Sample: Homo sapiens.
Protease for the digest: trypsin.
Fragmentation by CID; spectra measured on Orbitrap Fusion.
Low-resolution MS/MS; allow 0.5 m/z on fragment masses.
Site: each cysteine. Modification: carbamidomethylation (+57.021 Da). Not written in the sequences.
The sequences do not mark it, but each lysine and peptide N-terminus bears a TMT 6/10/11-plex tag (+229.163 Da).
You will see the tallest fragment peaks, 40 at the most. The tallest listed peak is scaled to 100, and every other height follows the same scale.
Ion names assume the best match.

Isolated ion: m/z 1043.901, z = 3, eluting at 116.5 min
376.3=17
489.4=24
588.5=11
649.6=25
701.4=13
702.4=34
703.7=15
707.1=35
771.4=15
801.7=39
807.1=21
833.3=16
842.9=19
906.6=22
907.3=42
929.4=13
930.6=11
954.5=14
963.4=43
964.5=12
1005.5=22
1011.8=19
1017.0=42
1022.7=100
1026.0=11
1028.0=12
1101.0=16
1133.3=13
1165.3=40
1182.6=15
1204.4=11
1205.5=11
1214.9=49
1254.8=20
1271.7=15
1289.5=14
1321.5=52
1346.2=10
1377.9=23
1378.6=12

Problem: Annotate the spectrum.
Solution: 376.3 (y1); 489.4 (y2); 588.5 (y3); 702.4 (y4); 801.7 (y5); 929.4 (y6); 701.4 (b2); 1011.8 (b6); 1182.6 (b8); 649.6 (b9(2+)); 707.1 (b10(2+)); 771.4 (b11(2+)); 807.1 (b12(2+)); 842.9 (b13(2+)); 907.3 (b14(2+)); 963.4 (b15(2+)); 1101.0 (b17(2+)); 1165.3 (b18(2+)); 1214.9 (b19(2+)); 1271.7 (b20(2+)); 1321.5 (b21(2+)); 1377.9 (b22(2+)); 1028.0 (b16-H2O(2+)); 954.5 (b5 or b15-H2O(2+))

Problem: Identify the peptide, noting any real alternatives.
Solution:
1) KNPGVGNGDDEAAELM(ox)QQVNVLK - 99%

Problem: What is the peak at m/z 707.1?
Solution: The peak at m/z 707.1 is assigned to b10(2+), which represents the first 10 residues (KNPGVGNGDD), charge 2+.

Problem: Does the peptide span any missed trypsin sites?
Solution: Cleavage did not occur after K1; the total is 1.

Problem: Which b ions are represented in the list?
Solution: b2, b6, b8, b9, b10, b11, b12, b13, b14, b15, b17, b18, b19, b20, b21 and b22.